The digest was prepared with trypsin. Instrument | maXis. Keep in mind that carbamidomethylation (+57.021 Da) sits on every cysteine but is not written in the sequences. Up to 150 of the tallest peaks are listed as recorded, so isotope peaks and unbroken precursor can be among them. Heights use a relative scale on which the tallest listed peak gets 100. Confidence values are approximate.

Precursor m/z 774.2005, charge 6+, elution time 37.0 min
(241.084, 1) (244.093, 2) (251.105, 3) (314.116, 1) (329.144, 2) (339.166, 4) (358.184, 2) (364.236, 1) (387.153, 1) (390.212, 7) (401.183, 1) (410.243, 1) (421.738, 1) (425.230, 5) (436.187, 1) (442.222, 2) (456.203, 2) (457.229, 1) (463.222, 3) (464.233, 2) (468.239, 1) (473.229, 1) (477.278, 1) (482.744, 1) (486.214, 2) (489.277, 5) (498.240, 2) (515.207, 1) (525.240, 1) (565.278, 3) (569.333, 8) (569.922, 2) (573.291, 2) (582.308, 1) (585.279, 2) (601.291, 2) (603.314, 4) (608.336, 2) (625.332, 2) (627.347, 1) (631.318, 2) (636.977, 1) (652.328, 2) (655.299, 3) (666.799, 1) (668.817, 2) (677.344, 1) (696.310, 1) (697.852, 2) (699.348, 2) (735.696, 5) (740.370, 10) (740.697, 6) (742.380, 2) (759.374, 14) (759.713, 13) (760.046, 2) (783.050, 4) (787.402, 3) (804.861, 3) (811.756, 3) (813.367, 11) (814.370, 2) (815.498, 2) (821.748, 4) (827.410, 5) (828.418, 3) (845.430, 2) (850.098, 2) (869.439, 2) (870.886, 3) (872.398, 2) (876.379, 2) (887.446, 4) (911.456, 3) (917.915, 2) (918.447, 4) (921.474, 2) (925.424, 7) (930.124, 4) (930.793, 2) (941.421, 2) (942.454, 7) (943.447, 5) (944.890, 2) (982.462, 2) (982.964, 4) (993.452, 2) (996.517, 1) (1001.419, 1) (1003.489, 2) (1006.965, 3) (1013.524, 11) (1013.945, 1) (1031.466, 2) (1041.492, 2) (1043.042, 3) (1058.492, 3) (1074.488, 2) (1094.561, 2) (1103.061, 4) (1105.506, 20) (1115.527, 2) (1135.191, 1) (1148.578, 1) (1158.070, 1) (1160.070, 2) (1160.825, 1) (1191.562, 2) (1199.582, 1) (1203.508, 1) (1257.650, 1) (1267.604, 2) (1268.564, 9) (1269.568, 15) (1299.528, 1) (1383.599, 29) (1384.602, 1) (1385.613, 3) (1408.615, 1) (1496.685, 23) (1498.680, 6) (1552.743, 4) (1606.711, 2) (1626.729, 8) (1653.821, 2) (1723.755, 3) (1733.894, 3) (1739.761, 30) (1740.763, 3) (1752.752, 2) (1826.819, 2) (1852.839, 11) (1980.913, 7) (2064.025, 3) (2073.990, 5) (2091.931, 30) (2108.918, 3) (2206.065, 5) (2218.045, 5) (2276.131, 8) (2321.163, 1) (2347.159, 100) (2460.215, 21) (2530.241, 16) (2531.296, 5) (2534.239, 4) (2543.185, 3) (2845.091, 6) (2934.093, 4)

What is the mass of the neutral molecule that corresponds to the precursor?
Taking the proton mass 1.00728 off the m/z and then multiplying by 6 gives 4639.159 Da.

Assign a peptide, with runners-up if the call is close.
KHEAFESDLAAHQDRVEQIAAIAQELNELDYYDSHNVNTR
Estimated confidence: very likely, 90%

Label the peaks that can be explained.
244.093 (internal-QD) | 329.144 (internal-AQE) | 390.212 (y3) | 489.277 (y4) | 603.314 (y5) | 668.817 (b12++) | 735.696 (b19+++) | 740.370 (y6) | 759.374 (b20+++) | 759.713 (b20+++ isotope) | 760.046 (b20+++ 2nd isotope) | 783.050 (b21+++) | 804.861 (y13-NH3++) | 813.367 (y13++) | 827.410 (y7) | 828.418 (y7 isotope) | 917.915 (y15-H2O++) | 925.424 (y8-NH3) | 930.124 (b25+++) | 942.454 (y8) | 982.462 (b17++) | 982.964 (b17++ isotope) | 1105.506 (y9) | 1199.582 (b11) | 1268.564 (y10) | 1383.599 (y11) | 1384.602 (y11 isotope) | 1496.685 (y12) | 1739.761 (y14) | 1740.763 (y14 isotope) | 1852.839 (y15) | 2073.990 (b18-H2O) | 2091.931 (y17-H2O) | 2276.131 (b20) | 2347.159 (b21) | 2460.215 (b22) | 2531.296 (b23)

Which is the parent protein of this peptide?
Alpha-actinin-4 (ACTN4, O43707), residues 455 to 494.